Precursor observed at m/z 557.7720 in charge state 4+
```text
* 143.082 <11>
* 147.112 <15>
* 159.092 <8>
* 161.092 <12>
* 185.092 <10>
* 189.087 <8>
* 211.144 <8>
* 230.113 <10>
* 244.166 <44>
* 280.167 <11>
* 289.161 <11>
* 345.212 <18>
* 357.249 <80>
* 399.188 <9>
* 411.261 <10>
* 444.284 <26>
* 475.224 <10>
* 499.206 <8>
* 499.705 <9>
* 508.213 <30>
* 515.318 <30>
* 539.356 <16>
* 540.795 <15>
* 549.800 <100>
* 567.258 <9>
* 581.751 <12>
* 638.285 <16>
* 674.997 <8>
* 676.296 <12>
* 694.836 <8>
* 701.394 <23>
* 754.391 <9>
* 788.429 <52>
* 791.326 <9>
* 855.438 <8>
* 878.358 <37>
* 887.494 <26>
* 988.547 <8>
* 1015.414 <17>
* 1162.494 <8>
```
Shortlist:
1) STQSHSVLILFHSDNSGENR (0.99)
Elemental formula: C93H146N30O34; Error: -1.3 ppm; Backbone bonds with an ion: 10 of 19; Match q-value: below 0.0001; From protein: Mannan-binding lectin serine protease 1 (MASP1, P48740); Position in protein: 269-288; Precursor neutral mass: 2227.059 Da; Residues the ladder does not order: S1-T2, Q3-L8, N15-S16, G17-E18, N19-R20
Labelled peaks: 289.16: y2, 475.22: y4, 676.30: y6, 791.33: y7, 878.36: y8, 1015.41: y9, 508.21: y9^2+, 1162.49: y10, 581.75: y10^2+, 638.29: y11^2+, 694.84: y12^2+, 189.09: b2, 499.21: y9-H2O^2+, 499.71: y9-NH3^2+, 161.09: a2

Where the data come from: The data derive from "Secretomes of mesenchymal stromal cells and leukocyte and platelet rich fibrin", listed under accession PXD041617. The sample under study is from Homo sapiens. Experimental condition: material: L-PRF conditioned medium; extract: conditioned medium, 3 kDa ultrafiltration. Proteolysis was carried out with trypsin. The peptide ions were fragmented by HCD; the mass spectrometer was LTQ Orbitrap Elite.